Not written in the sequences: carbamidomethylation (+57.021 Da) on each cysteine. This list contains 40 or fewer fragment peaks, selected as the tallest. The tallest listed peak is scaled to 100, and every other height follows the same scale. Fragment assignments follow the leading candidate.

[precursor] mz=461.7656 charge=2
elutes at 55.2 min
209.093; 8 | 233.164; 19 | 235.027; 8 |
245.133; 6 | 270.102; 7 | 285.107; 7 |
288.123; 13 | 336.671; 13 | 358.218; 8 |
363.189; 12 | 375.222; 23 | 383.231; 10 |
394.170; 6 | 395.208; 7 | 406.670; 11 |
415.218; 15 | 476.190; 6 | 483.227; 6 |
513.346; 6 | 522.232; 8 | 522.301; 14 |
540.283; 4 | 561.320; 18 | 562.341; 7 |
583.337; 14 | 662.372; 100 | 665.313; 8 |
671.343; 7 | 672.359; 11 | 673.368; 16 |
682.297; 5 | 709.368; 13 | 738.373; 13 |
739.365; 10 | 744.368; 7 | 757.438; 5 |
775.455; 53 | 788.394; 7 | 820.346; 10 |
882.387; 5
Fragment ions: y6 at 775.455, b5 at 662.372, a2 at 233.164
Best candidate: FIKCINK
Certainty: outside chance
Other candidates: FLTVSLDK (outside chance)
Measured neutral mass: 921.517 Da

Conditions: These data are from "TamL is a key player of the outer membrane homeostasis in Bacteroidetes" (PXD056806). Sampled organism(s): Flavobacterium johnsoniae. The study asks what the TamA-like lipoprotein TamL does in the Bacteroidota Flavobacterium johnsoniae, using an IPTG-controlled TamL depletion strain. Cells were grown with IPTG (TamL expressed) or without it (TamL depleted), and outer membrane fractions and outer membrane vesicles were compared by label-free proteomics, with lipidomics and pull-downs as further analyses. The sample: medium: CYE medium. The sample was digested using trypsin. The spectra were recorded on timsTOF Pro.